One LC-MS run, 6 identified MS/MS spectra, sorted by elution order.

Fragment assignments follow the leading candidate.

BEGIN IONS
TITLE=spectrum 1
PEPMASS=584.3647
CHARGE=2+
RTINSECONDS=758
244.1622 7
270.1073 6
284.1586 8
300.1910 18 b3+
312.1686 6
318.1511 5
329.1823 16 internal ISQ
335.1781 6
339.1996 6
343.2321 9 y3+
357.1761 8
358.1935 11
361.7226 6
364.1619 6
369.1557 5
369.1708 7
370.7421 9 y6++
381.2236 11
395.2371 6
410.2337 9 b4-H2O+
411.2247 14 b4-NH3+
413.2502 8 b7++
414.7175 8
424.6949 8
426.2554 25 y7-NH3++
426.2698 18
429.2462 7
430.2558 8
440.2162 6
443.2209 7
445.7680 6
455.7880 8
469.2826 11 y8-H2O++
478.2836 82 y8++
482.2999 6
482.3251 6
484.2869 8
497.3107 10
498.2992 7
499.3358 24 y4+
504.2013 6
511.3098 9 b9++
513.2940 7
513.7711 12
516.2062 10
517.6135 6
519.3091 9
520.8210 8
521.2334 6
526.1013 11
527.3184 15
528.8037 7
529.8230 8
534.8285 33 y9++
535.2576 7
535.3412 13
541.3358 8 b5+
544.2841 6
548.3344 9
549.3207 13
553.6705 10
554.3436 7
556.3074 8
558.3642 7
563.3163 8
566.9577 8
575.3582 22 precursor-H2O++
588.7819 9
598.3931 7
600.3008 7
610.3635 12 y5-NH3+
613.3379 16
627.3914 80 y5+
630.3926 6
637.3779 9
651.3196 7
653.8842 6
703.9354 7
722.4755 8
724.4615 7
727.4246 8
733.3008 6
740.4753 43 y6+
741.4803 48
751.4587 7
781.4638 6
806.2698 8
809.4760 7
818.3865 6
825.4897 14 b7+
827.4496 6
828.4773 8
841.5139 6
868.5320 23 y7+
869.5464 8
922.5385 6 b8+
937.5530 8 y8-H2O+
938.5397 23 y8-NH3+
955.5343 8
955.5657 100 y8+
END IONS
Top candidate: VISQIQRPVK
Assignment confidence: 0.99
Runners-up: none

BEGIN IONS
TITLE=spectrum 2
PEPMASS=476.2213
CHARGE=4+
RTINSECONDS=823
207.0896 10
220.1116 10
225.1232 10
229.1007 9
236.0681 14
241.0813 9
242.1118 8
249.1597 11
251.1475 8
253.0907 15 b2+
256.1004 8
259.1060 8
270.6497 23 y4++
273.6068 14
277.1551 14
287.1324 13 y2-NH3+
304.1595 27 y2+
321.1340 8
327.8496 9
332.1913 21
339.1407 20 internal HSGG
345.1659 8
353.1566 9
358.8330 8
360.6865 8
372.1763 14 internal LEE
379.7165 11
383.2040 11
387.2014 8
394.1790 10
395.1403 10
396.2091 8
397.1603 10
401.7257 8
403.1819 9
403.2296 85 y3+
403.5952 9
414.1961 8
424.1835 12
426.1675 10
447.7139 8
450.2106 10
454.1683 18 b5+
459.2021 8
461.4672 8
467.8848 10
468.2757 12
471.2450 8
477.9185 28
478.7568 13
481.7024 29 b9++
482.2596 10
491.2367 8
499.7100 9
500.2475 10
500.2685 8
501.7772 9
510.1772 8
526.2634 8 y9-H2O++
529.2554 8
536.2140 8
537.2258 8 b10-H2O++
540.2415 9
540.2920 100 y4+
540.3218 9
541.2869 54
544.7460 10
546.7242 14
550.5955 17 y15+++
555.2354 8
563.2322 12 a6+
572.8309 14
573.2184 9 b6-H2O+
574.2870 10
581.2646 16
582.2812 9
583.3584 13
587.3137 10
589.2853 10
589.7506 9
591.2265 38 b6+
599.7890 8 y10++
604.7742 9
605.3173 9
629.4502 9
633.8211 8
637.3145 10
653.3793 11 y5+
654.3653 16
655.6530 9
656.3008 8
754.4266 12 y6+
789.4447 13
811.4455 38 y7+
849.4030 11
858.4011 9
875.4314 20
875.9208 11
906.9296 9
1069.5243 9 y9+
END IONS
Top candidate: DHSGGHLEEEGTIHVER
Assignment confidence: 0.99
Runners-up: none

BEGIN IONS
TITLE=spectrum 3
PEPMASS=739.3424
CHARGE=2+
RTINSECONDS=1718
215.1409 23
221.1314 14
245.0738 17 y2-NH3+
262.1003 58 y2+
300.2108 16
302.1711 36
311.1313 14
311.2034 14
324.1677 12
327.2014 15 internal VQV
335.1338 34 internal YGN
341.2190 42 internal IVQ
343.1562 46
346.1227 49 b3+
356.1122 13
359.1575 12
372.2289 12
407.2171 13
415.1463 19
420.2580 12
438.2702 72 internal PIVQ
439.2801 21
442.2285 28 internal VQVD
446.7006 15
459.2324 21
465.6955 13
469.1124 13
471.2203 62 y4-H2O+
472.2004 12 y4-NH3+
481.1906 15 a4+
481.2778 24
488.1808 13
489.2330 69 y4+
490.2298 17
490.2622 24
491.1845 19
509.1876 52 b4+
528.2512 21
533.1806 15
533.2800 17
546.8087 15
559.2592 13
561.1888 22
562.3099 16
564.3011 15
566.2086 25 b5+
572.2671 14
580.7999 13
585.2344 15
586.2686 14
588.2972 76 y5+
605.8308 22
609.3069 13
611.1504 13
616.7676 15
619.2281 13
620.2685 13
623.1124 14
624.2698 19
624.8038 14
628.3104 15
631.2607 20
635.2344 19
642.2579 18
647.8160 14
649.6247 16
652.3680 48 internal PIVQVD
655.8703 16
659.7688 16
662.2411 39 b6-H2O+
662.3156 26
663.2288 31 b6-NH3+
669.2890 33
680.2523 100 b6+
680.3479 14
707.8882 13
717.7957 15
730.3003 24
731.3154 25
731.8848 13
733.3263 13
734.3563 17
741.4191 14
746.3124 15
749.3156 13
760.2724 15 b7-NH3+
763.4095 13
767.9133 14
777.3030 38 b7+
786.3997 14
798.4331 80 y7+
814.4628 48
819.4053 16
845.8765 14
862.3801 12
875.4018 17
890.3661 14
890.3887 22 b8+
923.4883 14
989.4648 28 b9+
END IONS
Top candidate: TDEYGNPIVQVDQ
Assignment confidence: 0.99
Runners-up: none

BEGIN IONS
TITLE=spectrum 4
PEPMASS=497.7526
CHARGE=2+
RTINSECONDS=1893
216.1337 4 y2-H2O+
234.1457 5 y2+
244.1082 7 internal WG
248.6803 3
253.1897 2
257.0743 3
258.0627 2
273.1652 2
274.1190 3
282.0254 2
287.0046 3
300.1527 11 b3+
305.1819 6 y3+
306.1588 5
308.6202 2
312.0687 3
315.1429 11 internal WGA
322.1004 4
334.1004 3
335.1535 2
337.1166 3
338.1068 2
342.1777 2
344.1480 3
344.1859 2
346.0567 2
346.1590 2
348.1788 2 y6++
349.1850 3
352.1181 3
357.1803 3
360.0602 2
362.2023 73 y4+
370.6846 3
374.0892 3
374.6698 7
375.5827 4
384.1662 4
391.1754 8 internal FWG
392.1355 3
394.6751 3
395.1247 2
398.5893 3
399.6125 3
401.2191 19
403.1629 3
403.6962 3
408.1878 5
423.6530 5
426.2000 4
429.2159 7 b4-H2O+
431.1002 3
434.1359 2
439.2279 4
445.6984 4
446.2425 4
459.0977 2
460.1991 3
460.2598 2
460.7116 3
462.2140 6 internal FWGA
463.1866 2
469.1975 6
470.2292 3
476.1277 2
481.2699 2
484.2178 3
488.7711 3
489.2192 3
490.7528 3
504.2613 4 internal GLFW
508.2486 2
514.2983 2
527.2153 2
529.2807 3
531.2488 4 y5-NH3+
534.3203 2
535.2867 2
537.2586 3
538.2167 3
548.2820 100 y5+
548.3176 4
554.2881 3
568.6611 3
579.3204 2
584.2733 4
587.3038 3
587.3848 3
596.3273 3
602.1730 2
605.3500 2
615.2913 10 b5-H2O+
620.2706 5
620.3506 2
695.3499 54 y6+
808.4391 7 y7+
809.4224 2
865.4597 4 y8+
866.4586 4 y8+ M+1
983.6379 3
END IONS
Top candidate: EGLFWGASK
Assignment confidence: 0.99
Runners-up: none

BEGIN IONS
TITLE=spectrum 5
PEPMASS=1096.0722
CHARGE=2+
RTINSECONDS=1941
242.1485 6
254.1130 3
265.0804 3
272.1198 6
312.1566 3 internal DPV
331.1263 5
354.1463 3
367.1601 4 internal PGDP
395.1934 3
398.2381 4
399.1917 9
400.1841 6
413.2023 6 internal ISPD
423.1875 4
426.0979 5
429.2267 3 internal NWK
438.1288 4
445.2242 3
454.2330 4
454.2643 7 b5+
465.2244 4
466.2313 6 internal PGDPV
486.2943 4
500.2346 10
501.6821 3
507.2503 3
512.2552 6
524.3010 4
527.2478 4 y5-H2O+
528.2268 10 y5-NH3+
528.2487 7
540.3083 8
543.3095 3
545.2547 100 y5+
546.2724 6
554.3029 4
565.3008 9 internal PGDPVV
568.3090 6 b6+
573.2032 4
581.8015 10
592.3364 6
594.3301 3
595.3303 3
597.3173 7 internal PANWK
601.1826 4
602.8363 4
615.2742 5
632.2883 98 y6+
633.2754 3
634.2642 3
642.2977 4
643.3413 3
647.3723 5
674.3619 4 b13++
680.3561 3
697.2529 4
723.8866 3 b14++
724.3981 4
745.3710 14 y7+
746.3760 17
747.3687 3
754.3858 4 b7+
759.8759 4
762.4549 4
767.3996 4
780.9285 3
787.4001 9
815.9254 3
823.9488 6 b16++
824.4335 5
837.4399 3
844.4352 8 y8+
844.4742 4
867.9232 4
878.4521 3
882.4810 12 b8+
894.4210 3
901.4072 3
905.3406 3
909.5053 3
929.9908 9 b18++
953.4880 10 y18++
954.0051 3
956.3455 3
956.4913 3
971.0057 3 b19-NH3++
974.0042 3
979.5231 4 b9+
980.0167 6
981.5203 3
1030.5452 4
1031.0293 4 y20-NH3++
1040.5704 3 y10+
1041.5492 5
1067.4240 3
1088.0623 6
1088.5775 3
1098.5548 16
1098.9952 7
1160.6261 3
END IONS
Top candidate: IATPANWKPGDPVVISPDVTN
Assignment confidence: 0.99
Runners-up: none

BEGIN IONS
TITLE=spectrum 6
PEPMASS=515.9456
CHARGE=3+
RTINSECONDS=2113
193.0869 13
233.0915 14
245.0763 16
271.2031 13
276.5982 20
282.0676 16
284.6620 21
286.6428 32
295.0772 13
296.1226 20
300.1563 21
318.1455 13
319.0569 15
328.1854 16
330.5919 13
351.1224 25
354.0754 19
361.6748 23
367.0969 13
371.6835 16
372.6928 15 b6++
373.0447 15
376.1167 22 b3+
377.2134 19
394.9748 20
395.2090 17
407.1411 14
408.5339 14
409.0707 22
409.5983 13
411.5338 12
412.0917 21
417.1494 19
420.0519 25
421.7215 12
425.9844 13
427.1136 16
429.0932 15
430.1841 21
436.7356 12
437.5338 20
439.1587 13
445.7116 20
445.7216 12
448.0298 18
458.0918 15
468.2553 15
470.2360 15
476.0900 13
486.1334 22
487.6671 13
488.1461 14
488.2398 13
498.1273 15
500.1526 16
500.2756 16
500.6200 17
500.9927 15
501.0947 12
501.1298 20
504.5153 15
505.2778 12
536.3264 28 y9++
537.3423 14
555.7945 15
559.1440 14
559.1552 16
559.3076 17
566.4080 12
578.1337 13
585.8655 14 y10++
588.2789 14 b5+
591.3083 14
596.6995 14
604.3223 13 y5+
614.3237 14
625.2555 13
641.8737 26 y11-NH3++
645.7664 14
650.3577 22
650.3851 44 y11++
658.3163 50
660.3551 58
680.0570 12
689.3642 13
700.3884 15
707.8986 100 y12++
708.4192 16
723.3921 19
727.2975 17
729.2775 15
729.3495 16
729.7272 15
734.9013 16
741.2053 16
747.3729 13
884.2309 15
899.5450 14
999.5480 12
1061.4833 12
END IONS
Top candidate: MDEVLRVVESLQK
Assignment confidence: 0.99
Runners-up: none

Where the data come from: Instrument of acquisition: timsTOF Pro.